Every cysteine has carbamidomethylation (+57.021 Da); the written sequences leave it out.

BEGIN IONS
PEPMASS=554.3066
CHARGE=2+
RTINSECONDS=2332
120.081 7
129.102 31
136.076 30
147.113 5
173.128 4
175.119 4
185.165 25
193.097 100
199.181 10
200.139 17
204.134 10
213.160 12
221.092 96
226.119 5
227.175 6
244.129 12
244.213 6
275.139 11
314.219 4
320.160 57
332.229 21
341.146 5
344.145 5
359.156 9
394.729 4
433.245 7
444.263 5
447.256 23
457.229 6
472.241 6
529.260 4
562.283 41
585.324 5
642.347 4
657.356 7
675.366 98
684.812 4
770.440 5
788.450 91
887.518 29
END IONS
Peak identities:
* 129.102 = y1-H2O
* 136.076 = Imm-Y
* 147.113 = y1
* 185.165 = int. VI-CO
* 193.097 = a2
* 199.181 = int. II-CO
* 204.134 = y2
* 213.160 = int. VI
* 221.092 = b2
* 227.175 = int. II
* 244.129 = int. DK
* 314.219 = y3-H2O
* 320.160 = b3
* 332.229 = y3
* 344.145 = int. IDD
* 359.156 = int. DDK
* 394.729 = y7(2+)
* 433.245 = b4
* 444.263 = y8(2+)
* 447.256 = y4
* 457.229 = int. IIDD
* 472.241 = int. IDDK
* 562.283 = y5
* 657.356 = y6-H2O
* 675.366 = y6
* 770.440 = y7-H2O
* 788.450 = y7
* 887.518 = y8
Proposed sequence: GYVIIDDKGK (99%)
Mass error: +1.3 ppm; Backbone bonds with an ion: 8 of 9; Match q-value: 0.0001; Neutral mass: 1106.599 Da

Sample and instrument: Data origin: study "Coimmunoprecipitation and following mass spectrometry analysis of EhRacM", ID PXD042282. The sample was sourced from Entamoeba histolytica HM-1:IMSS. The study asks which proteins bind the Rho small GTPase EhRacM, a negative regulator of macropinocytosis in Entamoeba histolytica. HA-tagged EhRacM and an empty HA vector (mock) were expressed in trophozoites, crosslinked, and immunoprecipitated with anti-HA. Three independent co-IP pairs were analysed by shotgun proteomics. Sample conditions: strain: HM-1:IMSS; material: trophozoites; genotype: empty vector (pEhEx-HA mock); treatment: DSP crosslinking; medium: BIS medium; extract: anti-HA co-immunoprecipitation eluate. The digestion used trypsin. Acquisition was done on Orbitrap Fusion Lumos.